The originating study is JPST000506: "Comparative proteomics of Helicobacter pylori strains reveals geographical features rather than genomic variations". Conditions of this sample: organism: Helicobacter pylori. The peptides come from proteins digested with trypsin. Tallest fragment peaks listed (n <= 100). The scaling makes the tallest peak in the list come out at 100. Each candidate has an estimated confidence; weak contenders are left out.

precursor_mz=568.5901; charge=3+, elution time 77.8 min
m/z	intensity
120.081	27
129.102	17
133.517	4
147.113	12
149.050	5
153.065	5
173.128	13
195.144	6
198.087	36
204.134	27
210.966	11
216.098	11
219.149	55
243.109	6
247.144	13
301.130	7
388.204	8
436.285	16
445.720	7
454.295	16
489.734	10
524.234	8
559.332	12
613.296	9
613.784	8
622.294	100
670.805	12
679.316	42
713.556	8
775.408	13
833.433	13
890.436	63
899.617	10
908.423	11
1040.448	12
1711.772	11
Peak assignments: y1-H2O at 129.10; y1 at 147.11; b3-H2O at 198.09; y2 at 204.13; b3 at 216.10; y10++ at 524.23; y12-NH3++ at 613.78; y12++ at 622.29; y13-NH3++ at 670.81; y13++ at 679.32
Best match: GSAMNPVDHPH(+57.02)GGGEGK
Estimated confidence: 0.15
Lower-ranked matches: GSAMNPVDH(+57.02)PHGGGEGK - 0.15
The fragments leave the site open.
Precursor neutral mass: 1702.748 Da